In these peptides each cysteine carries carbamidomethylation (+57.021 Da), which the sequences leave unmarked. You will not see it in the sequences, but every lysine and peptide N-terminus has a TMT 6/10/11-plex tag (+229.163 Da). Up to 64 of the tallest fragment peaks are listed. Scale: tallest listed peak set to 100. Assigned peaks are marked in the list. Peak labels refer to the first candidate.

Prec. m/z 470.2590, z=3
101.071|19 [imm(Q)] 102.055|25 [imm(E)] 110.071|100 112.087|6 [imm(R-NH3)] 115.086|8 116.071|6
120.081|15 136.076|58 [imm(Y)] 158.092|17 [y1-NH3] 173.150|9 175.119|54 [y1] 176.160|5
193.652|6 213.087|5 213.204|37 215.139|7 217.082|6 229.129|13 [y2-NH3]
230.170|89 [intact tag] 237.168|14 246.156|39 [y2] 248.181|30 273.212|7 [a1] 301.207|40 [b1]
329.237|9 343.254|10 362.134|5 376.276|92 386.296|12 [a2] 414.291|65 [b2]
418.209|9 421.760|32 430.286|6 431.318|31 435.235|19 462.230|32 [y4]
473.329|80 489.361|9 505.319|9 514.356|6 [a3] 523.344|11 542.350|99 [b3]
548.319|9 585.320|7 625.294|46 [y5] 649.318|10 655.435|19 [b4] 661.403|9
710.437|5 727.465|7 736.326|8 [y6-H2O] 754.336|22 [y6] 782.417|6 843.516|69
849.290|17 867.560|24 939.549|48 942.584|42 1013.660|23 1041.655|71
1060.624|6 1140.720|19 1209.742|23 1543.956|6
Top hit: AIQLEYSEAR (99%)
Modified residues: only the fixed ones
Chemical formula: C59[13C]4H102N15[15N]O20
Explained intensity: 41%
Cleavages seen: 8 of 9
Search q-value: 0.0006
From protein: 26S proteasome non-ATPase regulatory subunit 3 (PSMD3, O43242)
Precursor neutral mass: 1407.755 Da
Residues the ladder does not order: S7-E8

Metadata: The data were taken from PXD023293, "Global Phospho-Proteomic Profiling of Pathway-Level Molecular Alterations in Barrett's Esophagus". The sample is from Homo sapiens. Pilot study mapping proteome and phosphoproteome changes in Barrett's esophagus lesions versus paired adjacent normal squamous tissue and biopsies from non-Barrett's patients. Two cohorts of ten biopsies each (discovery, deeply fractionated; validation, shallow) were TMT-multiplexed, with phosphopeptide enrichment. The sample: material: esophageal biopsy; multiplexed: Barrett's esophagus, paired adjacent normal and non-Barrett's control biopsies. The peptides come from proteins digested with trypsin. The instrument used was Q Exactive HF-X. The peak lists were processed by MaxQuant, which moves fragments of known charge to their 1+ m/z.